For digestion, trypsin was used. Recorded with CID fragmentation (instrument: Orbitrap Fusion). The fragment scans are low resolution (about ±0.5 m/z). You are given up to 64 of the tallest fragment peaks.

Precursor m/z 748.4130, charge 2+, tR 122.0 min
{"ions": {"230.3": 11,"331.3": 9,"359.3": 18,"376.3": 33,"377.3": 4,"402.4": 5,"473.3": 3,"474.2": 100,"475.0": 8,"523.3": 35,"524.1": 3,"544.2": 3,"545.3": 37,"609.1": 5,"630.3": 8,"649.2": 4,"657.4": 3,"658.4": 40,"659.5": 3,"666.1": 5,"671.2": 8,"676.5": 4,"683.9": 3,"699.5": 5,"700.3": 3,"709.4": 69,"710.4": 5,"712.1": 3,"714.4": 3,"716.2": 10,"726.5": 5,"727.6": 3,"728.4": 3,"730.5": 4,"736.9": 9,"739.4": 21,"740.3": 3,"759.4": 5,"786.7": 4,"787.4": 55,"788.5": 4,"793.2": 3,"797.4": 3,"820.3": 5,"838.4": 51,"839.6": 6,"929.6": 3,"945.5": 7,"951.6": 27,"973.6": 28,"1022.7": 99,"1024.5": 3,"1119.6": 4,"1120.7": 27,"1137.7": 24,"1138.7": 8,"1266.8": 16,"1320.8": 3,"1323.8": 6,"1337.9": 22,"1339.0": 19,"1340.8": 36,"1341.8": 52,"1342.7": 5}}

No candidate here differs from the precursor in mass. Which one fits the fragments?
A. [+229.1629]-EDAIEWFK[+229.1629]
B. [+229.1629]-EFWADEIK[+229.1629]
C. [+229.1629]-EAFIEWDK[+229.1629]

Answer: A
The matched b and y ions number 14 for A, 5 for B and 4 for C.

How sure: very strong, 99%
Peaks accounted for: 376.3 -> y1; 523.3 -> y2; 709.4 -> y3; 838.4 -> y4; 951.6 -> y5; 1022.7 -> y6; 1137.7 -> y7; 359.3 -> b1; 474.2 -> b2; 545.3 -> b3; 658.4 -> b4; 787.4 -> b5; 973.6 -> b6; 820.3 -> y4-H2O; 1119.6 -> y7-H2O; 331.3 -> a1; 630.3 -> a4; 759.4 -> a5; 945.5 -> a6; 1120.7 -> b7 or y7-NH3; 739.4 -> precursor-H2O 2+; 377.3 -> y1 isotope; 475.0 -> b2 isotope; 659.5 -> b4 isotope; 710.4 -> y3 isotope; 788.5 -> b5 isotope; 839.6 -> y4 isotope; 1138.7 -> y7 isotope